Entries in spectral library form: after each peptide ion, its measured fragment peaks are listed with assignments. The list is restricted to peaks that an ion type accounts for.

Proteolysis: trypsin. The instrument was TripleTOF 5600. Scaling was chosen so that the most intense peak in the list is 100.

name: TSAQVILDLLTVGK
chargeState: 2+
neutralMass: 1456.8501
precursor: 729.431
peaks:
  287.136: 16  # int(SAQ)
  303.197: 16  # y3
  388.189: 31  # b4
  404.248: 30  # y4
  487.259: 21  # b5
  745.442: 25  # y7
  858.528: 48  # y8
  971.613: 100  # y9
  1070.682: 38  # y10
  1198.740: 16  # y11
Conf.: 99%